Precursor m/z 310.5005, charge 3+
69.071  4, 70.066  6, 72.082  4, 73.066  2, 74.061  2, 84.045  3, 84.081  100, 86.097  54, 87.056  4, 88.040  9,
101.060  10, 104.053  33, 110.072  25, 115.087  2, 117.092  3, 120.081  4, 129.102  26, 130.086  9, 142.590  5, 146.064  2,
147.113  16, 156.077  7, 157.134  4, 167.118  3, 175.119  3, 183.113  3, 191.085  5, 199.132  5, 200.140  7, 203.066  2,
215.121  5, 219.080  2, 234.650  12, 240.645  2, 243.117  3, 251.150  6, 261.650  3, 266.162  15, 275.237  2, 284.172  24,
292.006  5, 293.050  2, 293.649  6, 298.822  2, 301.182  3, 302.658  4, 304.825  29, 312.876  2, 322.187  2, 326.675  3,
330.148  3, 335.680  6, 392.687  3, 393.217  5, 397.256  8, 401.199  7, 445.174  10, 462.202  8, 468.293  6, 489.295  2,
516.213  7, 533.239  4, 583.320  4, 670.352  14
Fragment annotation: imm. K-NH3 84.081; imm. L/I 86.097; imm. M 104.053; p-NH3(3+) 304.825; y1-H2O 129.102; imm. H 110.072; y2 284.172; y1 147.113; y2-H2O 266.162; y6 670.352; y4(2+) 234.650; b4-NH3 445.174; y1-NH3 130.086; imm. D 88.040; b4 462.202; y3 397.256; y7(2+) 401.199; b5-NH3 516.213; y6(2+) 335.680; y4 468.293; int. IH 251.150; y3(2+) 199.132; y2(2+) 142.590; int. MS-CO 191.085; y5 583.320; b5 533.239; b2-NH3 243.117; y6-H2O(2+) 326.675; b3-NH3 330.148; y7-NH3(2+) 392.687; int. MS 219.080; int. AIH 322.187; y1(2+) 74.061; int. SD 203.066
Plausible peptides:
- KMSDAIHK, probability 0.99
Mods: none
Molecular formula: C39H68N12O12S
Share of listed intensity explained: 80%
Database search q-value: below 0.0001
Observed mass: 928.480 Da

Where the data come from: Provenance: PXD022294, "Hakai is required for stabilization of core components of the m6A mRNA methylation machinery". The material is from Drosophila melanogaster. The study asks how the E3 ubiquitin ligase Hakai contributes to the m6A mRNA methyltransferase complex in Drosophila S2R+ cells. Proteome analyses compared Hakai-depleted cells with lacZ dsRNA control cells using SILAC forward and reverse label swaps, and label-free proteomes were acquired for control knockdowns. Recorded for this sample: strain: S2R+; material: cells; genotype: control knockdown (lacZ dsRNA). Enzymatic digestion was performed using trypsin. The instrument was Q Exactive Plus, and the fragmentation method was HCD.